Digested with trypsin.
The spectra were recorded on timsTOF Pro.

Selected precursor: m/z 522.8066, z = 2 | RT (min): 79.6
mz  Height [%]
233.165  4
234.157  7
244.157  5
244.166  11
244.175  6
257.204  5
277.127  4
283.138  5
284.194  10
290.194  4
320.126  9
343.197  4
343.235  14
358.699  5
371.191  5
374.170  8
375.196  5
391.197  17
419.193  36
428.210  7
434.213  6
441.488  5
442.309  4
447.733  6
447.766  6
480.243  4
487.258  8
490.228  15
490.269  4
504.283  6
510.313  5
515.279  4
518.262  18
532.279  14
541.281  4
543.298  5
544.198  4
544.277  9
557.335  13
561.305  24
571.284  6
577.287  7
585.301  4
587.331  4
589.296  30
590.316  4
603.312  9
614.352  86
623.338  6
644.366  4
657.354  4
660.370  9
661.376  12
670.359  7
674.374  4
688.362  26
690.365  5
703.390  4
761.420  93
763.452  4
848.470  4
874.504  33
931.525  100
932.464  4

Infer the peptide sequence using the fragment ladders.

The 2+ precursor ion, m/z 522.8066, has neutral mass 1043.599 Da.

Starting from water plus a proton (19.018), the y series reads from the C-terminus:
y2 244.166: +225.148 = possibly K + P (order not shown)
y3 343.235: +99.069 = V
y5 557.335: +214.100 = possibly D + V (order not shown)
y6 614.352: +57.017 = G
y7 761.420: +147.068 = F
y8 874.504: +113.084 = L/I
y9 931.525: +57.021 = G
From the end of the y ladder to the whole peptide (MH+): 113.08 = L/I

b series, read from the N-terminus, beginning at a proton (1.007):
b? 284.194: +283.187 = an unassigned stretch
b? 603.312: +319.118 = an unassigned stretch

Between the cleavages of b 603.312 and y 557.335, by the precursor mass: 115.03 = D
Between the cleavages of b 603.312 and y 343.235, by the precursor mass: 99.07 = V

Together the steps give LGLFGDVV{225.148}, with each open stretch written as its mass. I and L are not distinguished.

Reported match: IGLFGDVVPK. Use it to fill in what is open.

PK accounts for the 225.148 gap (calc. 225.148).
Whole peptide: calculated 1043.602 Da, measured 1043.599.

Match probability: 99%
Fragment assignments: y2 = 244.166; b3 = 284.194; int(FGD) = 320.126; y3 = 343.235; int(GDVV) = 371.191; int(FGDV) = 419.193; y5 = 557.335; b6-H2O = 585.301; b6 = 603.312; y6 = 614.352; y7 = 761.420; y8 = 874.504; y9 = 931.525